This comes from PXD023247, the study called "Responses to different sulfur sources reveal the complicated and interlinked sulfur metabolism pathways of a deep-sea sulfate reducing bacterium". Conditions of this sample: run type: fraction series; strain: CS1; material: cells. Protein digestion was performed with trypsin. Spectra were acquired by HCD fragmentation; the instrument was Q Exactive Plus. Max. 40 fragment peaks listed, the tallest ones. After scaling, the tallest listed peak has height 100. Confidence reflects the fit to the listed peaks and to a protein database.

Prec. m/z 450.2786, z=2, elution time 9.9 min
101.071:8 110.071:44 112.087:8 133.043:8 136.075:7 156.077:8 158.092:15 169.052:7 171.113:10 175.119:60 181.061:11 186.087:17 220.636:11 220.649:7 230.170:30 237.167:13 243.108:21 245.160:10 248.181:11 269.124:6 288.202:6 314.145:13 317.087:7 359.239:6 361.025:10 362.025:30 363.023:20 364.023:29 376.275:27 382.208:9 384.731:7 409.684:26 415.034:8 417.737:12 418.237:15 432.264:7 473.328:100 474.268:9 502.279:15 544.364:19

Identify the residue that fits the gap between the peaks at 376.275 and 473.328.
Peak-to-peak difference 97.053; matches proline (P), residue mass 97.053.

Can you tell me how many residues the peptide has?
The peptide has 7 residues.

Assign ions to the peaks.
376.28 → y_1 +K(tmt)
473.33 → y_2 +P
544.36 → y_3 +A
171.11 → b_2 +LG
243.11 → GGQ internal
314.15 → GGQA internal
101.07 → Q immonium
230.17 → whole tag

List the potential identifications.
1. LGGQAPK(tmt) (high, 98%)

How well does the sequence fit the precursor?
Theoretical m/z = 450.2792, thus error = -1.4 ppm.

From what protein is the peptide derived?
ATP-dependent zinc metalloprotease FtsH (hflB, A0ABX6NJG0), residues 215 to 221 (not unique: other genes encoding it, 1).

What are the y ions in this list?
y1, y2 and y3.

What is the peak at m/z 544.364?
What appears at m/z 544.364 is y_3, namely the last 3 residues (APK), charge 1+.